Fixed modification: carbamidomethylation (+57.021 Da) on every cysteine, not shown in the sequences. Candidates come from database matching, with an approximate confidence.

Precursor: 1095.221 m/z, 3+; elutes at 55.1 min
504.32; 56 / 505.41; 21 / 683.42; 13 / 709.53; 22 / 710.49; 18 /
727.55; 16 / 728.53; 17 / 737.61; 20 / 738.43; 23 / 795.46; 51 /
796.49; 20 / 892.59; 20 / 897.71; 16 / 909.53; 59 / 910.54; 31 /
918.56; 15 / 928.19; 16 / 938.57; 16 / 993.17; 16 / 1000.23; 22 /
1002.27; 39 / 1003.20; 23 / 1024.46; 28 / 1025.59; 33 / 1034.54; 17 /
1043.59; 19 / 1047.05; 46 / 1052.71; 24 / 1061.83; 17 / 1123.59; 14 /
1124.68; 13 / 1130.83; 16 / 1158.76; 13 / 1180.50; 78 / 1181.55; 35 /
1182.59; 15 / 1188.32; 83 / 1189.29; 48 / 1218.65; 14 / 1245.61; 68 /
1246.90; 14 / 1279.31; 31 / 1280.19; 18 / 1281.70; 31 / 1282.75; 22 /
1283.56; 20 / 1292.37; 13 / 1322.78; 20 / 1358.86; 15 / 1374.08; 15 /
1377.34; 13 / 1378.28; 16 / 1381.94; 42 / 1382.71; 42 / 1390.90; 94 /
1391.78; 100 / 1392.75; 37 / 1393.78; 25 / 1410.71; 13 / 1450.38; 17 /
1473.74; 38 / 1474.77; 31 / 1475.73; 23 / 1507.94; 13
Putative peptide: LRDKLTPNGYSLDQCIQTGVDNPGHPFIK
Confidence in the match: 0.99
Elemental formula: C144H227N41O45S; Monoisotopic mass: 3282.6455 Da; Backbone bonds with an ion: 15 of 28; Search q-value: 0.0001; Source protein: Creatine kinase S-type, mitochondrial (CKMT2, P11009); Taxon: Gallus gallus; Order taken from the database: L1-R2, K4-T6, P7-N8, G9-Y10, Q14-Q17, P23-H25, P26-K29
Fragment matches: 504.32 [y4] | 795.46 [y7 +PGH] | 909.53 [y8 +N] | 1024.46 [y9 +D] | 1123.59 [y10 +V] | 1180.50 [y11 +G] | 1281.70 [y12 +T] | 1279.31 [y23^2] | 1450.38 [y26^2 +KLT] | 1507.94 [y27^2 +D] | 727.55 [b6] | 938.57 [b8 +PN] | 1158.76 [b10 +GY] | 1245.61 [b11 +S] | 1358.86 [b12 +L] | 1473.74 [b13 +D] | 737.61 [b13^2] | 1002.27 [b17^2] | 1052.71 [b18^2 +T] | 1130.83 [b20^2 +GV] | 1188.32 [b21^2 +D] | 1390.90 [b25^2] | 1377.34 [y25-H2O^2] | 993.17 [b17-H2O^2] | 1043.59 [b18-H2O^2] | 709.53 [y19^3 or b6-H2O] | 505.41 [y4 M+1] | 796.49 [y7 M+1] | 910.54 [y8 M+1] | 1181.55 [y11 M+1] | 1282.75 [y12 M+1] | 1474.77 [b13 M+1]

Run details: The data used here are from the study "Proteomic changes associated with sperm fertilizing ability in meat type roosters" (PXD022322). In terms of species, the sample is from Gallus gallus. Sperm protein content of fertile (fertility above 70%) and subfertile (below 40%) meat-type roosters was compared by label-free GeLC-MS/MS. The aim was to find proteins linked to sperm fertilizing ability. Sample details: material: spermatozoa. Proteolysis: trypsin. MS used: LTQ Orbitrap Velos. Fragments were measured at unit resolution, so match them within 0.5 m/z.